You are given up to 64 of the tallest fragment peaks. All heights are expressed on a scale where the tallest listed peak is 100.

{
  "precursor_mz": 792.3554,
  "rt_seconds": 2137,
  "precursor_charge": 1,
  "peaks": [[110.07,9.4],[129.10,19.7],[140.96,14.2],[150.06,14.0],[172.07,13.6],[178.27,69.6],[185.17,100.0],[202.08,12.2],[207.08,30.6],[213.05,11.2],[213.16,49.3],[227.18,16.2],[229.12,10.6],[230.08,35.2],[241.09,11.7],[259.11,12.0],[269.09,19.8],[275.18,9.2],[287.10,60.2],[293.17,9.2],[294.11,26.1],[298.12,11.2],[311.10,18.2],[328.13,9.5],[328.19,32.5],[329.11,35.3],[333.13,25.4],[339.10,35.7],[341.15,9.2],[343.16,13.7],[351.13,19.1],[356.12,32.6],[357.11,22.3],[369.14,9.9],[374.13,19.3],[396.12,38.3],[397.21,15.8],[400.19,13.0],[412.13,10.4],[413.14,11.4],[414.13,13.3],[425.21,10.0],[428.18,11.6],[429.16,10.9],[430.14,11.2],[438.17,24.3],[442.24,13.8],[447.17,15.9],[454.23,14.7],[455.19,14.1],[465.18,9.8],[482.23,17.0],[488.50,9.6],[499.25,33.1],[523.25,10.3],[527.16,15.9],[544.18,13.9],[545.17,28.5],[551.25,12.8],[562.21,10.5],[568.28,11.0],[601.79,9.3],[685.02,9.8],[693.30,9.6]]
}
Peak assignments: 150.06 -> y1 +M; 207.08 -> y2 +G; 294.11 -> y3 +S; 351.13 -> y4 +G; 465.18 -> y5 +N; 693.30 -> y7 +ID; 213.16 -> b2 +VI; 328.19 -> b3 +D; 442.24 -> b4 +N; 499.25 -> b5 +G; 333.13 -> y4-18; 447.17 -> y5-18; 562.21 -> y6-18; 425.21 -> b4-17; 482.23 -> b5-17; 568.28 -> b6-18; 185.17 -> a2; 202.08 -> int(GSG); 241.09 -> int(NGS-18); 259.11 -> int(NGS); 287.10 -> int(DNG); 343.16 -> int(IDN); 374.13 -> int(DNGS); 400.19 -> int(IDNG)
Matches:
1) VIDNGSGM	99%
PTMs: none | Elemental formula: C31H53N9O13S | Monoisotopic mass: 791.3484 Da | Error: -0.3 ppm | Intensity explained: 45% | Neutral mass: 791.348 Da

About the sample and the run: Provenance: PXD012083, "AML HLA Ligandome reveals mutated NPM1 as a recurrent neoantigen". Sample: Homo sapiens. Sample details: clinical group: acute myeloid leukemia; extract: HLA-bound peptides (immunoprecipitation). No protease was used to prepare these peptides. Fragmentation used: HCD.